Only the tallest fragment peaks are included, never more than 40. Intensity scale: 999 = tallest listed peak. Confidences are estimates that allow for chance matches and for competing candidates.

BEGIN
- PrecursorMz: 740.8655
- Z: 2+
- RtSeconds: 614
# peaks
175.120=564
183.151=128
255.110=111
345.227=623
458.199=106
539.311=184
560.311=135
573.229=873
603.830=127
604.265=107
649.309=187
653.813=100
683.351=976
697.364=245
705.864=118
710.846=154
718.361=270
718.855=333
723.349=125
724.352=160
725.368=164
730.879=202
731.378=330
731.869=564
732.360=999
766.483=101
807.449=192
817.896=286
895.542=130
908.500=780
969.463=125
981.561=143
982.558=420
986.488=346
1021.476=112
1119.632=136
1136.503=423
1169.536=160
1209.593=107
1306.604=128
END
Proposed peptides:
1) DREGDTPLHDAVR [0.99]
Mass error: +6.6 ppm
Bond coverage: 8 of 12
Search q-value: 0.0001
Protein: Ankyrin repeat domain-containing protein 1 (ANKRD1, Q15327)
Taxon: Homo sapiens
Measured neutral mass: 1479.716 Da
Stretches of unproven order: E3-G4, P7-H9, A11-V12
Fragment annotation:
- 175.120: y1
- 345.227: y3
- 807.449: y7
- 908.500: y8
- 1209.593: y11
- 683.351: y12 2+
- 458.199: b4
- 573.229: b5
- 1021.476: b9
- 1136.503: b10
- 1306.604: b12
- 653.813: b12 2+
- 255.110: b2-NH3

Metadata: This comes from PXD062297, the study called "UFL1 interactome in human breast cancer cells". Sample origin: Homo sapiens. Digestion enzyme: trypsin. Spectra from Q Exactive, fragmentation method HCD.